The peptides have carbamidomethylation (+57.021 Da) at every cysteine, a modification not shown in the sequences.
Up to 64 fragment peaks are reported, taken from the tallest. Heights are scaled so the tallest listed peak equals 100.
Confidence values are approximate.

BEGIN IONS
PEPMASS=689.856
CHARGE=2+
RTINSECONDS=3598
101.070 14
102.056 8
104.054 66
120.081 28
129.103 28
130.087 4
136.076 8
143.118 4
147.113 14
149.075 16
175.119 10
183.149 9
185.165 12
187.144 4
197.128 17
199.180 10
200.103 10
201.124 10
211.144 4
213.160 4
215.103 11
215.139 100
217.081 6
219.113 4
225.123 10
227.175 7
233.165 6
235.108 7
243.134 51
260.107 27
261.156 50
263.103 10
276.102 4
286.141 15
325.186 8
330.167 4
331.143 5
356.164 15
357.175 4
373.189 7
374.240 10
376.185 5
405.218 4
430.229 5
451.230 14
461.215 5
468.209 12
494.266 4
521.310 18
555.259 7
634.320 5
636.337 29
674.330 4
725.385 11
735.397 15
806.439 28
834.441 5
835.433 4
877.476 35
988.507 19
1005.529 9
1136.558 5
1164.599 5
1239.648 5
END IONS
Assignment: ELMQAAVDFLNK, 0.99
Theoretical neutral mass: 1377.6962 Da
Explained intensity: 75%
Backbone bonds with an ion: 10 of 11
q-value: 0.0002
Neutral mass: 1377.697 Da
Order taken from the database: E1-L2
Peaks accounted for: {"101.070": "imm Q", "102.056": "a1", "104.054": "imm M", "120.081": "imm F", "129.103": "y1-H2O", "130.087": "y1-NH3", "147.113": "y1", "200.103": "int. QA", "215.103": "int. VD", "215.139": "a2", "225.123": "b2-H2O", "235.108": "int. DF-CO", "243.134": "b2", "260.107": "int. MQ", "261.156": "y2", "263.103": "int. DF", "286.141": "int. AVD", "331.143": "int. MQA", "356.164": "b3-H2O", "357.175": "int. AAVD", "373.189": "int. LMQ", "374.240": "y3", "376.185": "int. DFL", "430.229": "y8-H2O++", "494.266": "y9-H2O++", "521.310": "y4", "555.259": "b5-H2O", "636.337": "y5", "735.397": "y6", "806.439": "y7", "877.476": "y8", "988.507": "y9-NH3", "1005.529": "y9", "1136.558": "y10"}

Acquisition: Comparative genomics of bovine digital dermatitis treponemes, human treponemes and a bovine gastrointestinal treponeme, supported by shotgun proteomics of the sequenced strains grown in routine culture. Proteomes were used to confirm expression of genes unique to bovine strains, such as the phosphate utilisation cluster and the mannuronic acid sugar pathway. The sample: organism: Treponema pedis; material: cell pellet. The protein sample was treated with trypsin for digestion. The instrument was Q Exactive.